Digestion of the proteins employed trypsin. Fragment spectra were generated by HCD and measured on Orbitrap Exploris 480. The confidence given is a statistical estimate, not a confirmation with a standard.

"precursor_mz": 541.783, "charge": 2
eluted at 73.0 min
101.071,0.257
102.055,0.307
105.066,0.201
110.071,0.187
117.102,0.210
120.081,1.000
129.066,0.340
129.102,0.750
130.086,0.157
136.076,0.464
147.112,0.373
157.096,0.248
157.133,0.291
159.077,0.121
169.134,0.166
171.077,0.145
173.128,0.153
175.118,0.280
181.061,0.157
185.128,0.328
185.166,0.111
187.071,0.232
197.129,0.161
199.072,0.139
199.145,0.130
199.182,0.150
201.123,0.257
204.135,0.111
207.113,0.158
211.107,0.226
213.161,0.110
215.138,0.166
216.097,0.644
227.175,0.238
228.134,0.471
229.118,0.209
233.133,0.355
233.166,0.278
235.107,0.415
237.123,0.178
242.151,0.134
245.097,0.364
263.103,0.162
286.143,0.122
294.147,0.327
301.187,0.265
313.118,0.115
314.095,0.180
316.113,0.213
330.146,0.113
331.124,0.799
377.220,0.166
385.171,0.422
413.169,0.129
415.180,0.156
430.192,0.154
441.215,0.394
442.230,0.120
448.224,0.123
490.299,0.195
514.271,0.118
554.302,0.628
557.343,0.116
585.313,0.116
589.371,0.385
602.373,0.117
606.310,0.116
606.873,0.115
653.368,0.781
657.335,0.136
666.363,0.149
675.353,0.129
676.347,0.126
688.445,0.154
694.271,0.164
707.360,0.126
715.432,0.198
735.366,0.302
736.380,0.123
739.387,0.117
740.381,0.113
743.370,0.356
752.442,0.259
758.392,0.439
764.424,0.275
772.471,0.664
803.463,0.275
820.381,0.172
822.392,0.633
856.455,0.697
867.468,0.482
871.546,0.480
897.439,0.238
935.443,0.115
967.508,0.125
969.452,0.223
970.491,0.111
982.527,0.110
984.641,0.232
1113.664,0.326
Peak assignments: 120.081 F immonium, 129.102 y1-H2O, 130.086 y1-NH3, 147.112 y1, 199.072 b2-NH3, 216.097 b2, 294.147 y2, 313.118 b3-H2O, 314.095 b3-NH3, 331.124 b3, 377.220 y3-CH4SO, 413.169 b4-NH3, 430.192 b4, 441.215 y3, 490.299 y4-CH4SO, 554.302 y4, 589.371 y5-CH4SO, 653.368 y5, 752.442 y6, 803.463 y7-CH4SO, 867.468 y7
Suggested sequence: TNDVVLFM[Oxidation]K, 0.99
Bond coverage: 7 of 8
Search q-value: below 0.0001
Precursor neutral mass: 1081.551 Da
Order taken from the database: T1-N2